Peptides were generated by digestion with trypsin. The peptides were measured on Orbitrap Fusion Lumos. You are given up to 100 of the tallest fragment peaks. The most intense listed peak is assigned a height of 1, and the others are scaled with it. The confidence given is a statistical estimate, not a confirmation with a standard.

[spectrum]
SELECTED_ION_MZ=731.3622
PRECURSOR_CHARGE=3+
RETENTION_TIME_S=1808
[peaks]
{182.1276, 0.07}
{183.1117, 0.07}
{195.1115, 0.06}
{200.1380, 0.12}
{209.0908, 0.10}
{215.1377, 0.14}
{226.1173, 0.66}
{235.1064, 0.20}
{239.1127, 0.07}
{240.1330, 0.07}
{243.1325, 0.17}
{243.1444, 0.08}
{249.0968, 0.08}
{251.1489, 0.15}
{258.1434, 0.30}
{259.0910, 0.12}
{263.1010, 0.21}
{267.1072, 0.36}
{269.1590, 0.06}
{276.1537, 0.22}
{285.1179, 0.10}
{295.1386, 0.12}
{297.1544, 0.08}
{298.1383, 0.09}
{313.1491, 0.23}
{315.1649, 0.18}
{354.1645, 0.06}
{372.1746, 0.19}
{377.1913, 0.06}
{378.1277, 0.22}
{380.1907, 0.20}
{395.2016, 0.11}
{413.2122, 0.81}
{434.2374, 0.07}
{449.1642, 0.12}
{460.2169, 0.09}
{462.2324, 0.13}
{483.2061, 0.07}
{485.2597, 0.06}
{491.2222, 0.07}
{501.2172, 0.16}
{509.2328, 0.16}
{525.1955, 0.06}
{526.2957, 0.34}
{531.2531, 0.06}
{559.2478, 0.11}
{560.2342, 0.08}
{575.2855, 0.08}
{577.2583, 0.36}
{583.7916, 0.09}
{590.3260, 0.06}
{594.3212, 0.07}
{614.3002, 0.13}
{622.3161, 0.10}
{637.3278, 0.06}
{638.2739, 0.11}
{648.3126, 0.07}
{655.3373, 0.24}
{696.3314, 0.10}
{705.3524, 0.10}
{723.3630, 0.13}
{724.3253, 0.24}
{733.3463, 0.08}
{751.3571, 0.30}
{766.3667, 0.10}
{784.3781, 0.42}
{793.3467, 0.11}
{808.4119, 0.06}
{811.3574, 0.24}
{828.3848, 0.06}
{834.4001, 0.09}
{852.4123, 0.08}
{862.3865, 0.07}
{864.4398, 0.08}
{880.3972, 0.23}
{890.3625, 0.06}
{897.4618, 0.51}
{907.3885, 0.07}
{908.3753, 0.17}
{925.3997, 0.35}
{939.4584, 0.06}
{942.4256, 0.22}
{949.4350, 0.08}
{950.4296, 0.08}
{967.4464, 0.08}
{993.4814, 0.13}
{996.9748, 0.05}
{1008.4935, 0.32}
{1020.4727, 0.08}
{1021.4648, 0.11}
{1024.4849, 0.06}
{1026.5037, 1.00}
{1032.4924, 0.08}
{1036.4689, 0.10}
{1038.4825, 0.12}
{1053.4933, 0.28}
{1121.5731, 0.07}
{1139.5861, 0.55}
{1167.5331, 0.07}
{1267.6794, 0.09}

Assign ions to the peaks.
1026.50 -> y8; 413.21 -> y3; 1139.59 -> y9; 897.46 -> y7; 784.38 -> y6; 267.11 -> int. HE; 577.26 -> b5; 925.40 -> b8; 526.30 -> y4; 1008.49 -> y8-H2O; 258.14 -> y2-H2O; 1053.49 -> b9; 811.36 -> b7; 724.33 -> b6; 655.34 -> y5; 378.13 -> int. DFD; 276.15 -> y2; 263.10 -> int. DF; 235.11 -> int. FS; 380.19 -> int. ELH; 372.17 -> int. EIE; 315.16 -> b3; 243.13 -> int. IE; 908.38 -> b8-NH3; 509.23 -> int. EELH; 501.22 -> int. EIEE; 251.15 -> int. LH; 215.14 -> int. IE-CO; 462.23 -> b4; 449.16 -> int. ADFD; 259.09 -> int. EE; 200.14 -> b2; 559.25 -> b5-H2O; 793.35 -> b7-H2O; 395.20 -> y3-H2O; 766.37 -> y6-H2O; 1036.47 -> b9-NH3; 696.33 -> a6; 298.14 -> b3-NH3; 1267.68 -> y10; 583.79 -> b10++; 560.23 -> b5-NH3; 297.15 -> b3-H2O; 243.14 -> int. NK; 249.10 -> int. HE-H2O; 1032.49 -> y17++; 183.11 -> b2-NH3; 1121.57 -> y9-H2O; 907.39 -> b8-H2O; 239.11 -> int. HE-CO; 182.13 -> b2-H2O; 434.24 -> a4; 648.31 -> b11++; 637.33 -> y5-H2O; 354.16 -> int. EIE-H2O; 939.46 -> y15++; 808.41 -> y13++; 485.26 -> int. IEIE; 525.20 -> int. DFDF; 996.97 -> y16++

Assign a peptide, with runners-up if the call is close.
KADFDFSNKIEIEELHEK, 0.99

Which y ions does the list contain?
y2, y3, y4, y5, y6, y7, y8, y9, y10, y13, y15, y16 and y17.